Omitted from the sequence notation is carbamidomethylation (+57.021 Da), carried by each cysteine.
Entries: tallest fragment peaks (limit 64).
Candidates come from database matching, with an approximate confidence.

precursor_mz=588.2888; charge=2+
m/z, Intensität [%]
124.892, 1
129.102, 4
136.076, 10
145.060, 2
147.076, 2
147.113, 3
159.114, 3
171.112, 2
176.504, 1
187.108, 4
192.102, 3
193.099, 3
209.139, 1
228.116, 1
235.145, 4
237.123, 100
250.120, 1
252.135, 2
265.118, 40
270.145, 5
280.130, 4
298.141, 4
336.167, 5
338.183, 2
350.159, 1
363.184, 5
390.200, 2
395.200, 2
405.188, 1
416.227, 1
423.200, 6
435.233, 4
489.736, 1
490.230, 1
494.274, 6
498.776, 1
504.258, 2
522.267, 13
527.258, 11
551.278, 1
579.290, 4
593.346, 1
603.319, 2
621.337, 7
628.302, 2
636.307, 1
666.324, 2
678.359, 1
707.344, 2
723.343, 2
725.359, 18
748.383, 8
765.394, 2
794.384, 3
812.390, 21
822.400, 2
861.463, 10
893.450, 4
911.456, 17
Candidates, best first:
  TYVSPTHVGSGA (firm)
Modifications: none; Molecular formula: C51H78N14O18; Monoisotopic mass: 1174.5619 Da; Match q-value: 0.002; Protein: Mitogen-activated protein kinase 13 (MAPK13, O15264); Position in protein: 24-35; Species: Homo sapiens; Cleavage: one end was not made by the enzyme; Residues whose order the peaks leave open: T1-Y2, V8-S10, G11-A12
Marked peaks: 136.076 [imm(Y)], 145.060 [internal-GS], 147.076 [y2], 159.114 [internal-VS-CO], 187.108 [internal-VS], 237.123 [a2], 265.118 [b2], 336.167 [internal-PTH], 338.183 [internal-THV], 363.184 [y8^2], 390.200 [y5], 423.200 [internal-SPTH], 435.233 [internal-PTHV], 527.258 [y6], 579.290 [prec-H2O^2], 628.302 [y7], 707.344 [y8-H2O], 725.359 [y8], 794.384 [y9-H2O], 812.390 [y9], 893.450 [y10-H2O], 911.456 [y10]

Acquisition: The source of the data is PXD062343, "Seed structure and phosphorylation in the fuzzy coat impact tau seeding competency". The biological source of the sample is Homo sapiens. Conditions of this sample: treatment: SAPK4 (MAPK13) kinase. The protease here was trypsin. Acquisition details: instrument Orbitrap Exploris 480, fragmentation HCD.